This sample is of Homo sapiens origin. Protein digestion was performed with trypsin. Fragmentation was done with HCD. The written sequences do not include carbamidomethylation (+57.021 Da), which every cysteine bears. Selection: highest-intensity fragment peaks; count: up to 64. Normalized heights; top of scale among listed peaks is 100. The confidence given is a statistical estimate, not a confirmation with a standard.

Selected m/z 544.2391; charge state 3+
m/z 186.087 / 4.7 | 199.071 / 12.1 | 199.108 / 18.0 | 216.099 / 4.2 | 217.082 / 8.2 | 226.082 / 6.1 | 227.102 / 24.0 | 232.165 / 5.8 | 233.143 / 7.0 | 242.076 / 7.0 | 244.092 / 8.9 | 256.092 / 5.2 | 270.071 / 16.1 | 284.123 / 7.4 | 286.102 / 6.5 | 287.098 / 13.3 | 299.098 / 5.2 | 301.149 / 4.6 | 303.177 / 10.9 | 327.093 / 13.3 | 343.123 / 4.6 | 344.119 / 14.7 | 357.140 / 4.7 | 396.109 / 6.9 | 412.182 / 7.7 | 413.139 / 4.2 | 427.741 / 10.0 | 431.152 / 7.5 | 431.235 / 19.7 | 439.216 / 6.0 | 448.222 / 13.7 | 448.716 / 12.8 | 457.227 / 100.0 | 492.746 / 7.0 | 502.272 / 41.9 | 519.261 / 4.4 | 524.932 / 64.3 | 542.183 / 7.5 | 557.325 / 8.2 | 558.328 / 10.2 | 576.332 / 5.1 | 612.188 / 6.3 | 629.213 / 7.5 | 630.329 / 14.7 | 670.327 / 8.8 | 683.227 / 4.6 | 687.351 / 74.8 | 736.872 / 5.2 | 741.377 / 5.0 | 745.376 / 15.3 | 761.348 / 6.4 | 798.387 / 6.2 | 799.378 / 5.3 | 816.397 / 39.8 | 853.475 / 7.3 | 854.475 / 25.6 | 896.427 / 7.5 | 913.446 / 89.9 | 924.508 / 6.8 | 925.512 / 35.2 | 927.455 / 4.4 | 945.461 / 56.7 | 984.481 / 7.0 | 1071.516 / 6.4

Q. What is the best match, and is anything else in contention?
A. (+43.01)-NEGSESAPEGQAQQR
P(correct): 99%
Could also be: -

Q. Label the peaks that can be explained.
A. 457.227 y8^2+ | 913.446 y8 | 687.351 y6 | 502.272 y4 | 816.397 y7 | 227.102 internal PE | 431.235 y3 | 199.108 internal PE-CO | 270.071 b2-NH3 | 630.329 y5 | 344.119 b3 | 448.222 y8-H2O^2+ | 327.093 b3-NH3 | 287.098 b2 | 448.716 y8-NH3^2+ | 199.071 internal SE-H2O | 303.177 y2 | 670.327 y6-NH3 | 217.082 internal SE | 412.182 internal PEGQ | 431.152 b4 | 542.183 b5-H2O | 896.427 y8-NH3 | 629.213 b6-H2O | 284.123 internal PEG | 984.481 y9 | 492.746 y9^2+ | 1071.516 y10 | 798.387 y7-H2O | 186.087 internal GQ | 413.139 b4-H2O